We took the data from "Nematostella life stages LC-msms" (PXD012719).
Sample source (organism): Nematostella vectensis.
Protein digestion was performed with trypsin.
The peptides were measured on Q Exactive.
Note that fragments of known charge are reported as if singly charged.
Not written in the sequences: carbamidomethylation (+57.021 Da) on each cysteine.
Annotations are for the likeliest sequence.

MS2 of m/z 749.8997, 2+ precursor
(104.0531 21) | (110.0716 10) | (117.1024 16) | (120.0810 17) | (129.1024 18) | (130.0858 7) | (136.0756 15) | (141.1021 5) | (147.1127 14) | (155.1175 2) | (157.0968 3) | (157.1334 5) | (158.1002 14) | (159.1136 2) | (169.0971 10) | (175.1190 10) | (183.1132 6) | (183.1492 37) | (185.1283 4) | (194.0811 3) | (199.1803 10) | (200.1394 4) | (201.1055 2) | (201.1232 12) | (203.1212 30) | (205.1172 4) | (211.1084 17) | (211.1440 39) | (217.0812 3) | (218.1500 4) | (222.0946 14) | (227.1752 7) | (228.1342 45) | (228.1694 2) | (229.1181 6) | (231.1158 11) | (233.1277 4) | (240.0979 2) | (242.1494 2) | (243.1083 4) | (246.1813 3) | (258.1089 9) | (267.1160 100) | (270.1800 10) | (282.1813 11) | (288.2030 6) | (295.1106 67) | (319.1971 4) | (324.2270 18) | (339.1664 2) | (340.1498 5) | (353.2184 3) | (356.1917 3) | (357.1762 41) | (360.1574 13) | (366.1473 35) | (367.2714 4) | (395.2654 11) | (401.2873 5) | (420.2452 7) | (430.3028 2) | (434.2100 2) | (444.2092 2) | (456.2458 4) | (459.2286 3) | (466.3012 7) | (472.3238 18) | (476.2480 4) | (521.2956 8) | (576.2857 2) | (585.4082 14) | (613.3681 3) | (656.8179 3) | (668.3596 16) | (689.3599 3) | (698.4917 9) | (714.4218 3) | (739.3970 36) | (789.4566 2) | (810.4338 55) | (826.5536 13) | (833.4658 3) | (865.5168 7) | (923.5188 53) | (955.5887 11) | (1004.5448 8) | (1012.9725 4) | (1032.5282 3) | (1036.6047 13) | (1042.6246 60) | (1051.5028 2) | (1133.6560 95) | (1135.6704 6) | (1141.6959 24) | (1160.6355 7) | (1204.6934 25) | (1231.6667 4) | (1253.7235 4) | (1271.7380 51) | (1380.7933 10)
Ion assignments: Imm-M at 104.05, Imm-F at 120.08, y(1)-H2O at 129.10, y(1)-NH3 at 130.09, Imm-Y at 136.08, int. AP-CO at 141.10, y(1) at 147.11, int. LA-CO at 157.13, int. AP at 169.10, int. PL-CO at 183.15, int. LA at 185.13, int. LL-CO at 199.18, y(2)-H2O at 200.14, y(2)-NH3 at 201.12, int. PL at 211.14, y(2) at 218.15, int. LL at 227.18, a(2) at 267.12, int. APL at 282.18, b(2) at 295.11, y(3) at 319.20, int. PLL at 324.23, b(3) at 366.15, int. APLL at 395.27, y(4) at 420.25, int. PLLAA at 466.30, y(5) at 521.30, b(5) at 576.29, int. PLLAAF at 613.37, y(6) at 668.36, y(7) at 739.40, y(8) at 810.43, y(9) at 923.52, y(10) at 1036.60, y(11) at 1133.66, y(12) at 1204.69
Best candidate: MYAPLLAAFTTTAK (prob. 99%)
Modifications: none; Formula: C70H111N15O19S; Explained intensity: 57%; Cleavages seen: 12 of 13; Source protein: W2 domain-containing protein (NEMVEDRAFT_v1g241916, A7S047); Residues: 330-343; Organism: Nematostella vectensis; Neutral mass: 1497.785 Da; Order taken from the database: M1-Y2